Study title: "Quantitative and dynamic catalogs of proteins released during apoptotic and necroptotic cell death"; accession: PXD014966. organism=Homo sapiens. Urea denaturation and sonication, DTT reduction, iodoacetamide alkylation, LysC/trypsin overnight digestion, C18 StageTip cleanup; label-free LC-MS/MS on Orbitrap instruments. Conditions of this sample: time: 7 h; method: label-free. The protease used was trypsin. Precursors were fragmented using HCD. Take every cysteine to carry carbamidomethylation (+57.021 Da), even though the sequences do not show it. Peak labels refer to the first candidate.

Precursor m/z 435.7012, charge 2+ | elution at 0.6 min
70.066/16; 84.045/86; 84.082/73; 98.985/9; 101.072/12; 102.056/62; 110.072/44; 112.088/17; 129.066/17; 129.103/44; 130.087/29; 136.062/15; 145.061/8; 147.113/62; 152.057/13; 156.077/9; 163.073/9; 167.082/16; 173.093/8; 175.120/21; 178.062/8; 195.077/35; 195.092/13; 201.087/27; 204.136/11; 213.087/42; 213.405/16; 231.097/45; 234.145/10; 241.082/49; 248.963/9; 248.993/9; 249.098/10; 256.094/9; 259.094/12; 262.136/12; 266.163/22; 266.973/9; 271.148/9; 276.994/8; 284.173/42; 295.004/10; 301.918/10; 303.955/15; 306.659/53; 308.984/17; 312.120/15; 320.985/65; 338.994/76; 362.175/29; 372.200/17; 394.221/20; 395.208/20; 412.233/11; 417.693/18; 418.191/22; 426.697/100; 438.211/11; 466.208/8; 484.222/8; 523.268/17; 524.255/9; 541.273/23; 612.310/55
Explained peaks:
147.113  y1 +K
284.173  y2 +H
412.233  y3 +Q
541.273  y4 +E
612.310  y5 +A
306.659  y5^2+
259.094  b2 +EE
129.103  y1-H2O
130.087  y1-NH3
266.163  y2-H2O
394.221  y3-H2O
395.208  y3-NH3
523.268  y4-H2O
262.136  y4-H2O^2+
362.175  y6-H2O^2+
241.082  b2-H2O
312.120  b3-H2O
102.056  a1
231.097  a2
426.697  p-H2O^2+
173.093  internal-EA-CO
201.087  internal-EA
466.208  internal-AEQH
84.045  imm E-H2O
84.082  imm K-NH3
101.072  imm Q
110.072  imm H
Top candidate: EEAEQHK (confidence 0.99)
Molecular formula: C35H55N11O15
Precursor error: -0.1 ppm
Backbone bonds with an ion: 5 of 6
Source protein: NF-kappa-B essential modulator (IKBKG, Q9Y6K9)
Location: 286-292
Protein's organism: Homo sapiens
Measured neutral mass: 869.388 Da